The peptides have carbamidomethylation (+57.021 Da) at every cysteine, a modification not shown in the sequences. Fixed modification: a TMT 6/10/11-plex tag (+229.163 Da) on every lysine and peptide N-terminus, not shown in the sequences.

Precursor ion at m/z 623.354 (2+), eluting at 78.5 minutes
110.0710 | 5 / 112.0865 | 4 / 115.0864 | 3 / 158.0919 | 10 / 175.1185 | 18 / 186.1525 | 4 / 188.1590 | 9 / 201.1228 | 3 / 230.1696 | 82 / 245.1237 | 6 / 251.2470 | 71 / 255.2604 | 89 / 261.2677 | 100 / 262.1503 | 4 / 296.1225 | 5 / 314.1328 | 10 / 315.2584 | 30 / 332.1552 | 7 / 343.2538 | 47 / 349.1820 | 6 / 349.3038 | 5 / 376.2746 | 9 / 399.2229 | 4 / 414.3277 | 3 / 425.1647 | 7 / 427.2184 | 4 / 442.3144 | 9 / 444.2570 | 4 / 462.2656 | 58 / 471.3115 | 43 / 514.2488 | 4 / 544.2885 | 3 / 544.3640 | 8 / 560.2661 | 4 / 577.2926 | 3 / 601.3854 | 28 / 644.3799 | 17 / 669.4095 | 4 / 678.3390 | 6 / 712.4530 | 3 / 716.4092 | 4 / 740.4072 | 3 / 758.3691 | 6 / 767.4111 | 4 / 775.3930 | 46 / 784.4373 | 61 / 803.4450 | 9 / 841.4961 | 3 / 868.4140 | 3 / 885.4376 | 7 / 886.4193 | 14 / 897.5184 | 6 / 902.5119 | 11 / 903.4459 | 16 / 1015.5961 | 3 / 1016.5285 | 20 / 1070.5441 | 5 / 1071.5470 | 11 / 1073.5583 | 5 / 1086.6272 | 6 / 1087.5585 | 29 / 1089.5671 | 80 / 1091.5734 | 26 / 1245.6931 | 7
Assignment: LQPTDISSR
Confidence: 0.99
Also possible: none
Theoretical neutral mass: 1244.6928 Da; Share of listed intensity explained: 47%; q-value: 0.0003; Stretches of unproven order: none
Assigned peaks:
110.0710 | 5 <unassigned> / 112.0865 | 4 <R-NH3 immonium> / 115.0864 | 3 <unassigned> / 158.0919 | 10 <y1-NH3> / 175.1185 | 18 <y1> / 186.1525 | 4 <unassigned> / 188.1590 | 9 <unassigned> / 201.1228 | 3 <unassigned> / 230.1696 | 82 <cleaved tag> / 245.1237 | 6 <y2-NH3> / 251.2470 | 71 <unassigned> / 255.2604 | 89 <unassigned> / 261.2677 | 100 <unassigned> / 262.1503 | 4 <y2> / 296.1225 | 5 <int PTD-H2O> / 314.1328 | 10 <int PTD> / 315.2584 | 30 <a1> / 332.1552 | 7 <y3-NH3> / 343.2538 | 47 <b1> / 349.1820 | 6 <y3> / 349.3038 | 5 <unassigned> / 376.2746 | 9 <unassigned> / 399.2229 | 4 <unassigned> / 414.3277 | 3 <unassigned> / 425.1647 | 7 <unassigned> / 427.2184 | 4 <int PTDI> / 442.3144 | 9 <unassigned> / 444.2570 | 4 <y4-H2O> / 462.2656 | 58 <y4> / 471.3115 | 43 <b2> / 514.2488 | 4 <int PTDIS> / 544.2885 | 3 <unassigned> / 544.3640 | 8 <unassigned> / 560.2661 | 4 <y5-NH3> / 577.2926 | 3 <y5> / 601.3854 | 28 <unassigned> / 644.3799 | 17 <unassigned> / 669.4095 | 4 <b4> / 678.3390 | 6 <y6> / 712.4530 | 3 <unassigned> / 716.4092 | 4 <unassigned> / 740.4072 | 3 <unassigned> / 758.3691 | 6 <y7-NH3> / 767.4111 | 4 <b5-NH3> / 775.3930 | 46 <y7> / 784.4373 | 61 <b5> / 803.4450 | 9 <unassigned> / 841.4961 | 3 <unassigned> / 868.4140 | 3 <unassigned> / 885.4376 | 7 <y8-H2O> / 886.4193 | 14 <y8-NH3> / 897.5184 | 6 <b6> / 902.5119 | 11 <unassigned> / 903.4459 | 16 <y8> / 1015.5961 | 3 <unassigned> / 1016.5285 | 20 <unassigned> / 1070.5441 | 5 <unassigned> / 1071.5470 | 11 <unassigned> / 1073.5583 | 5 <unassigned> / 1086.6272 | 6 <unassigned> / 1087.5585 | 29 <unassigned> / 1089.5671 | 80 <unassigned> / 1091.5734 | 26 <unassigned> / 1245.6931 | 7 <prec>

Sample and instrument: Sample: Mytilus galloprovincialis. Protease for the digest: trypsin. Instrument | LTQ Orbitrap Elite.